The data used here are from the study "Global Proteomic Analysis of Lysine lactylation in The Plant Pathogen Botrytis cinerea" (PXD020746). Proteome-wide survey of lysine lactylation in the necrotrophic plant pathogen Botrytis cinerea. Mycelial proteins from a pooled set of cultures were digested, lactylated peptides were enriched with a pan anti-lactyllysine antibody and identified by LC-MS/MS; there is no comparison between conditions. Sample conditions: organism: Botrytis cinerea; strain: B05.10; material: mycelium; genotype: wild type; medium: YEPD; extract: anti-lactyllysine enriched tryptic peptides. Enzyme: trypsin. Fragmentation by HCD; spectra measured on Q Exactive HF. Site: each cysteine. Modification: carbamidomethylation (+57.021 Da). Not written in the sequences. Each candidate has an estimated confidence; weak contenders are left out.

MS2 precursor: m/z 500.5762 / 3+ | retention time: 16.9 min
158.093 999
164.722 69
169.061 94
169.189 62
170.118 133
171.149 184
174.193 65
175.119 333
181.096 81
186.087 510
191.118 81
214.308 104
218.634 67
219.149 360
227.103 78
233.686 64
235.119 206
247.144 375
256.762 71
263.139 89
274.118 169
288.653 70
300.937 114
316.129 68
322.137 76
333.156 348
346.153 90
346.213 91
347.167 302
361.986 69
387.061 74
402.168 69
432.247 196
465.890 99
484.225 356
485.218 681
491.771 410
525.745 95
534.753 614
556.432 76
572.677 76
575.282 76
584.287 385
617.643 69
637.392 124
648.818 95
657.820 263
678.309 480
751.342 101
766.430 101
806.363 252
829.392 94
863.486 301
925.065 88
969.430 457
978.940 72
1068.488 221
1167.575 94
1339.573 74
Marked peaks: {"y(1) +R": 175.119, "y(3) +GD": 347.167, "y(4) +H": 484.225, "y(6) +GH": 678.309, "y(7) +Q": 806.363, "y(8) +Y": 969.430, "y(8)²⁺": 485.218, "y(9) +V": 1068.488, "y(9)²⁺": 534.753, "y(10) +V": 1167.575, "y(10)²⁺": 584.287, "y(11)²⁺ +F": 657.820, "b(2) +NA": 186.087, "b(3) +F": 333.156, "y(9)-H2O²⁺": 525.745, "y(10)-H2O²⁺": 575.282, "y(11)-H2O²⁺": 648.818, "b(2)-NH3": 169.061, "b(3)-NH3": 316.129, "a(2)": 158.093, "FV-CO internal": 219.149, "FV internal": 247.144, "VY internal": 263.139, "FVV internal": 346.213}
Shortlist:
  NAFVVYQGHHGDR (prob. 99%)
Modified residues: none; Formula: C66H94N22O19; Calculated monoisotopic mass: 1498.7066 Da; Precursor mass error: +0.1 ppm; Intensity explained: 66%; Backbone bonds with an ion: 9 of 12; Observed mass: 1498.707 Da; Order not fixed by the main ion series: N1-A2, G8-H9, G11-D12